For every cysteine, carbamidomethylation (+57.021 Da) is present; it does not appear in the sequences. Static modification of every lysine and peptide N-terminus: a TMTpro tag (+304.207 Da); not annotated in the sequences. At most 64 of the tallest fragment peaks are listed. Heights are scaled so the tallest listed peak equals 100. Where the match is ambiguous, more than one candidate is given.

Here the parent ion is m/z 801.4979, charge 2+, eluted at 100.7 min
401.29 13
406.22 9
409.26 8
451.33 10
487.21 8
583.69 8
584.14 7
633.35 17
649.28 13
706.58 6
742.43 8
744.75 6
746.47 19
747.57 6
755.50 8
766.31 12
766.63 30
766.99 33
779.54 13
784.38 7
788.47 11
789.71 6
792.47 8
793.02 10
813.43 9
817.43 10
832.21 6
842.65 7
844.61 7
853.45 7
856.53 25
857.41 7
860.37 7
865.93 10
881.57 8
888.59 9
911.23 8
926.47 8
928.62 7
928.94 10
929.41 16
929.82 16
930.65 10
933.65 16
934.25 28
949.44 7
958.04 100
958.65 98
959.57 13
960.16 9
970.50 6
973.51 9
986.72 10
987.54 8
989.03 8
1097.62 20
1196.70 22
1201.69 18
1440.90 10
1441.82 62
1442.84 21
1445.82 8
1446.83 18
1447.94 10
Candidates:
1. TVQIAAVVDIIR, 99%
PTMs: only the fixed ones
Formula: C66[13C]7H129N17[15N]2O20
Share of listed intensity explained: 21%
Bonds covered: 8 of 11
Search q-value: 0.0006
Residues the ladder does not order: V8-D9, I10-R12
Ion assignments: y3 (401.29) | b1 (406.22) | b2-H2O (487.21) | b3 (633.35) | b4 (746.47) | b4 iso1 (747.57) | prec-H2O^2 (792.47) | b5 (817.43) | y8 (856.53) | y8 iso1 (857.41) | b6 (888.59) | b7-NH3 (970.50) | b7 (987.54) | y10 (1097.62) | y11 (1196.70) | b9 (1201.69)

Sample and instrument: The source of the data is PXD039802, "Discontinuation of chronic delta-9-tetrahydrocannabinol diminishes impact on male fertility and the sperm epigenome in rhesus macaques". Source organism: Macaca mulatta. Digestion: trypsin. Instrument = Orbitrap Fusion. The fragment scans are low resolution (about ±0.5 m/z).